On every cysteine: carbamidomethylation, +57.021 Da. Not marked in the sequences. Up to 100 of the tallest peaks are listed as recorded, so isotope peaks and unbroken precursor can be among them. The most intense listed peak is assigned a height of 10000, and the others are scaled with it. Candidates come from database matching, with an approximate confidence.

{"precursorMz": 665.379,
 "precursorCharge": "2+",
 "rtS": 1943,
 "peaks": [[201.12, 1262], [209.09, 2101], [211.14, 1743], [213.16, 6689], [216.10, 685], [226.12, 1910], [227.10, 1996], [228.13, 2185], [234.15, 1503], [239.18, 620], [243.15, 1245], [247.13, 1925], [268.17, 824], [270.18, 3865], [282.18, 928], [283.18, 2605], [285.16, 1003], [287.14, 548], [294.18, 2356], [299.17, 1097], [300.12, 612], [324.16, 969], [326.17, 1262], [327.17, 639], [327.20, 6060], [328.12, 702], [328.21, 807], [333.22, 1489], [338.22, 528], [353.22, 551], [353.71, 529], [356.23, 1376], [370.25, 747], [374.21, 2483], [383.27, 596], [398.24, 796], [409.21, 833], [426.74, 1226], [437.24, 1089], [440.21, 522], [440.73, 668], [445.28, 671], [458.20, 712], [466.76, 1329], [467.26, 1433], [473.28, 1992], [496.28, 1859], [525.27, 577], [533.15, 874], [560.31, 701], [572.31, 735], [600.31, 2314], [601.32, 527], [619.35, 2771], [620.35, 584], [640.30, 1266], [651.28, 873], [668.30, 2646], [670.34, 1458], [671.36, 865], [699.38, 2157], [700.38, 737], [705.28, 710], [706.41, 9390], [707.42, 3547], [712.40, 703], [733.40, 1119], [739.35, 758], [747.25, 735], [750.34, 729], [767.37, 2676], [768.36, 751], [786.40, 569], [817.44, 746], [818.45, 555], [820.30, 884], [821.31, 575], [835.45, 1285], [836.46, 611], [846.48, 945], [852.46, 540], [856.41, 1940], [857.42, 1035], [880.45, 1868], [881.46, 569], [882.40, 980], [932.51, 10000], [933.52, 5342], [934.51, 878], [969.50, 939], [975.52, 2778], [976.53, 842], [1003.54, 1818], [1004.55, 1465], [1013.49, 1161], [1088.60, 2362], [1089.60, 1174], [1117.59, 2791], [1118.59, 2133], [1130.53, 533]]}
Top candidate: VLNAPEPLYVSK
Certainty: almost certain, 99%
Molecular formula: C62H100N14O18; Calculated monoisotopic mass: 1328.7340 Da; Bond coverage: 8 of 11; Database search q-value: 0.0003; Taxon: Galleria mellonella
Annotation: 213.16 = b2+, 234.15 = y2+, 299.17 = internal LNA, 324.16 = internal PEP, 327.20 = b3+, 328.21 = b3+ iso1, 333.22 = y3+, 353.71 = y6++, 370.25 = a4+, 374.21 = internal PLY, 398.24 = b4+, 437.24 = internal PEPL, 466.76 = y8++, 467.26 = y8++ iso1, 473.28 = internal PLYV, 496.28 = y4+, 560.31 = internal PLYVS, 600.31 = internal PEPLY, 699.38 = internal PEPLYV, 700.38 = internal PEPLYV iso1, 706.41 = y6+, 707.42 = y6+ iso1, 817.44 = b8-NH3+, 818.45 = b8-NH3+ iso1, 835.45 = y7+, 836.46 = y7+ iso1, 932.51 = y8+, 933.52 = y8+ iso1, 934.51 = y8+ iso2, 1003.54 = y9+, 1004.55 = y9+ iso1, 1117.59 = y10+, 1118.59 = y10+ iso1
Likely also present: NKIEINPIDFK, 2+, precursor 665.88. Ions: 243.15 = b2+, 294.18 = y2+, 356.23 = b3+, 409.21 = y3+, 619.35 = y5+, 712.40 = b6+, 846.48 = y7+, 975.52 = y8+, 1088.60 = y9+

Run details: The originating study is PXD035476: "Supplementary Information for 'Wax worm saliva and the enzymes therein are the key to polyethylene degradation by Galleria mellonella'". Sample source (organism): Galleria mellonella. Conditions of this sample: material: saliva; time: larva; medium: beeswax. The enzyme used for digestion was trypsin. The measurements were made on Q Exactive HF.